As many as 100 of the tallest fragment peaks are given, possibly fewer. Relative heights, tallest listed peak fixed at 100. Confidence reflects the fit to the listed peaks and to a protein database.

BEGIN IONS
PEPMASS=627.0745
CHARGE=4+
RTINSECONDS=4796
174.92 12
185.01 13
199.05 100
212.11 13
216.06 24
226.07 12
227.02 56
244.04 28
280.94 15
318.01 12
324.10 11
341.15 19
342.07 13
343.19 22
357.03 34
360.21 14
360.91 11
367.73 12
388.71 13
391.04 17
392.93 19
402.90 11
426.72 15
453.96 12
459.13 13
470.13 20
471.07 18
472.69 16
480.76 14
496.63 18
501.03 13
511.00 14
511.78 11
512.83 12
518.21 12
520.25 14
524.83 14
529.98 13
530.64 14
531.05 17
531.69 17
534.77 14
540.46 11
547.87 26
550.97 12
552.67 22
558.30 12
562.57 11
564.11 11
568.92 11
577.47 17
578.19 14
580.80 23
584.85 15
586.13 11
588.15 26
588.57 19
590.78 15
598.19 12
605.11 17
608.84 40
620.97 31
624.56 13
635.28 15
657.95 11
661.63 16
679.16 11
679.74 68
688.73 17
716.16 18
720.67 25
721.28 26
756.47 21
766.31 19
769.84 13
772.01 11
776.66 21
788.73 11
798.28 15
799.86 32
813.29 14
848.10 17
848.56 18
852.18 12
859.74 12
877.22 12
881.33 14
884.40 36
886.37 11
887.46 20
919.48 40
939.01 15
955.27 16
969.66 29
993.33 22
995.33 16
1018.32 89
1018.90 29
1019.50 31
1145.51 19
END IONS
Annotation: [(756.47, "y13 2+"), (848.56, "y15 2+"), (884.40, "y16 2+"), (919.48, "y17 2+"), (1018.32, "y19 2+"), (679.74, "y19 3+"), (227.02, "b2"), (341.15, "b3"), (470.13, "b4"), (881.33, "b9"), (887.46, "b17 2+"), (199.05, "a2")]
Peptide call: IINEPTAAALAFGM[Oxidation]DKNEKGDRK
Match confidence: almost certain, 99%
Calculated monoisotopic mass: 2504.2693 Da
Precursor error: -0.2 ppm
Explained intensity: 25%
Bonds covered: 9 of 22
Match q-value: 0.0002
Source protein: Chaperone protein DnaK (dnaK, Q0K757)
Location: 168-190
Measured neutral mass: 2504.269 Da
Residues the ladder does not order: P5-T6, A11-N17, E18-K23

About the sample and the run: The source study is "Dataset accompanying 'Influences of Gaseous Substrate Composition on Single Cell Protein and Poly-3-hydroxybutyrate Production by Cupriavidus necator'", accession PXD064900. In terms of species, the sample is from Cupriavidus necator H16. Recorded for this sample: strain: H16 (ATCC 17699); material: cell pellet; medium: defined minimal medium DSM 55 modified. Proteins were proteolysed with trypsin. Mass spectrometer used: Orbitrap Fusion Lumos. Low-resolution MS/MS; allow 0.5 m/z on fragment masses.